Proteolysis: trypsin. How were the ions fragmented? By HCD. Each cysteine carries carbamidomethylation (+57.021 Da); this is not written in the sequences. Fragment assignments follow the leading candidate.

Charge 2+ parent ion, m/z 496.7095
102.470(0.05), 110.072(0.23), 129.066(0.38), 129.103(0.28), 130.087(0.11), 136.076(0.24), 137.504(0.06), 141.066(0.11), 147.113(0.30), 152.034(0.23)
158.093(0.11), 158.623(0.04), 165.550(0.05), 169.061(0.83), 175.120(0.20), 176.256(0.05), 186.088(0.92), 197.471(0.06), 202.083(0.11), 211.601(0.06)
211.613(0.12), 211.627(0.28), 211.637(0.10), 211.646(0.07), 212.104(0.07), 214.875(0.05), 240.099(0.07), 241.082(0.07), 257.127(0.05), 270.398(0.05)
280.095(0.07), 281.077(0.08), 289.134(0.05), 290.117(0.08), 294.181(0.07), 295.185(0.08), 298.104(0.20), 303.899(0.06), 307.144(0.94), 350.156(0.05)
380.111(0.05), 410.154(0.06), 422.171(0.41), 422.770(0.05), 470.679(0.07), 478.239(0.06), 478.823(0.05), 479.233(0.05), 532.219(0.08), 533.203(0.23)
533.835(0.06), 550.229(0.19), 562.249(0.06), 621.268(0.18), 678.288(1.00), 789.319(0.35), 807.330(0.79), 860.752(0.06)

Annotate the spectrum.
int. GA = 129.066, y1-H2O = 129.103, y1-NH3 = 130.087, y1 = 147.113, a2 = 158.093, b2-NH3 = 169.061, b2 = 186.088, int. GAQ = 257.127, y2-H2O = 289.134, y2-NH3 = 290.117, b3-NH3 = 298.104, y2 = 307.144, y3 = 422.171, y4-H2O = 532.219, y4-NH3 = 533.203, y4 = 550.229, y5 = 621.268, y6 = 678.288, y7-H2O = 789.319, y7 = 807.330

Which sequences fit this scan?
GQEGAQDCK [high]